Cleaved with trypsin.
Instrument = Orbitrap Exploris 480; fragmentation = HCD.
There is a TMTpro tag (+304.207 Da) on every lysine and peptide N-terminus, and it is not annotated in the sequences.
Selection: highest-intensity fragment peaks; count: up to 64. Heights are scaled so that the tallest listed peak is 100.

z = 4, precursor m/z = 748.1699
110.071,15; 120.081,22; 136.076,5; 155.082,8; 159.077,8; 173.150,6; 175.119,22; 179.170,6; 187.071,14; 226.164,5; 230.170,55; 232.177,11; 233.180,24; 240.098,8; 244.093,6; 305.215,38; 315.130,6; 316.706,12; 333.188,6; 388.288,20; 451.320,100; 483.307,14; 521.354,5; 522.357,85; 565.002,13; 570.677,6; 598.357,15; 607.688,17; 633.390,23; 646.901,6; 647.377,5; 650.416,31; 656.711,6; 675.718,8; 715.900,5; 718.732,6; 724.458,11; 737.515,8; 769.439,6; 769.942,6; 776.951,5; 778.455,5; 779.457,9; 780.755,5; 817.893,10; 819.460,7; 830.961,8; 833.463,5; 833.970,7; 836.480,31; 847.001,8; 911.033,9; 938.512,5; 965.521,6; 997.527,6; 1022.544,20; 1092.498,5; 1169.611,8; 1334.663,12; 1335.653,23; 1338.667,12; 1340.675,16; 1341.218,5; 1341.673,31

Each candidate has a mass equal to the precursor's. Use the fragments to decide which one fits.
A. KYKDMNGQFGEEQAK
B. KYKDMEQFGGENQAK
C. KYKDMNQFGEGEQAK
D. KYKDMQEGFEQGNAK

C fits best. For the b and y ions, the match counts are 13 for A, 8 for B, 20 for C and 6 for D.

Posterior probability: 99%
Identified fragments:
y_1	451.320
y_2	522.357
intact tag	305.215
y_5	836.480
y_3	650.416
y_3-17	633.390
immonium F	120.081
y_7	1022.544
b_7(3+)	607.688
internal GE	187.071
b_4(3+)	483.307
b_6(3+)	565.002
b_4(2+)	724.458
y_4	779.457
b_7(2+)	911.033
b_6(2+)	847.001
y_8	1169.611
b_9(3+)	675.718
b_1	737.515
internal GE-28	159.077
y_5-17	819.460
y_6	965.521
internal GEQ	315.130
b_8(3+)	656.711
internal GEG	244.093
b_10(3+)	718.732
b_12(3+)	780.755
y_1(2+)	226.164
immonium Y	136.076